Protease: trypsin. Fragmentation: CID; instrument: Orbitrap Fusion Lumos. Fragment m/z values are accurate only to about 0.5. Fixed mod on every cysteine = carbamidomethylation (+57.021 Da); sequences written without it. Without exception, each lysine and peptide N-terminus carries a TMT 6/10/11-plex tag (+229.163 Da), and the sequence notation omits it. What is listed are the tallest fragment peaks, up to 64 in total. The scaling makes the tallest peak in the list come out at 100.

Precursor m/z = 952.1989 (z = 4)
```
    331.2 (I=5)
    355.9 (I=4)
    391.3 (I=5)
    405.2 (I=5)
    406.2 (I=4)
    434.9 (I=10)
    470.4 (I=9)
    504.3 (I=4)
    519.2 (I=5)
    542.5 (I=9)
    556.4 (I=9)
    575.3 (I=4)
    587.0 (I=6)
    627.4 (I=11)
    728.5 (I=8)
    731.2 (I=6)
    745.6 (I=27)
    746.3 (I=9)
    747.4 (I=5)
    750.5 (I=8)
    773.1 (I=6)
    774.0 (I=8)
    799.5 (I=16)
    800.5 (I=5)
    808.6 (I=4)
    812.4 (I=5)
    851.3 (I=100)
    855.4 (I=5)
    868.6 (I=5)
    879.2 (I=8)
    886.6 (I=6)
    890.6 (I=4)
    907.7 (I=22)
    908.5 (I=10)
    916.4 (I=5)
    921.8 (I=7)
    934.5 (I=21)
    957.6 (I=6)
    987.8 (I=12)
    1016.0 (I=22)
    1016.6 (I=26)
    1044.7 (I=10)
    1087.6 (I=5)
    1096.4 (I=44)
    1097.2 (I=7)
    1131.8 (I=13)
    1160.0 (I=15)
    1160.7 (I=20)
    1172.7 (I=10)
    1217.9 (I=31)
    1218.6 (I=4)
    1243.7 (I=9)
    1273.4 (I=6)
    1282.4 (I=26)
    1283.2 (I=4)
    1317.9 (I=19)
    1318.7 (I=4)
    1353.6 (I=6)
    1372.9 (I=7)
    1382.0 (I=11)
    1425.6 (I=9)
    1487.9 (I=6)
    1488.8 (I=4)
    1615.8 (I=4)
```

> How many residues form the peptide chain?
33 residues long.

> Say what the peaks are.
1087.6 (y(6)); 745.6 (y(10)^2); 851.3 (y(12)^2 +PN); 907.7 (y(13)^2 +L); 987.8 (y(14)^2 +C); 1016.0 (y(15)^2 +G); 1096.4 (y(16)^2 +C); 1131.8 (y(17)^2 +A); 1160.0 (y(18)^2 +G); 774.0 (y(18)^3); 1217.9 (y(19)^2 +D); 1282.4 (y(20)^2 +E); 1317.9 (y(21)^2 +A); 1382.0 (y(23)^2 +GA); 1425.6 (y(24)^2 +S); 331.2 (b(1) +T); 556.4 (b(4) +PGA); 627.4 (b(5) +A); 728.5 (b(6) +T); 799.5 (b(7) +A); 886.6 (b(8) +S); 957.6 (b(9) +A); 1172.7 (b(12) +SGA); 1243.7 (b(13) +A); 1487.9 (b(15) +ED); 773.1 (b(16)^2 +G); 1615.8 (b(17) +A); 808.6 (b(17)^2); 868.6 (b(8)-H2O); 1044.7 (b(10) or b(21)-H2O^2); 800.5 (b(7) M+1); 1488.8 (b(15) M+1)

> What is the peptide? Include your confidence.
1. TPGAATASASGAAEDGACGCLPNPGTFEECHRK, 0.99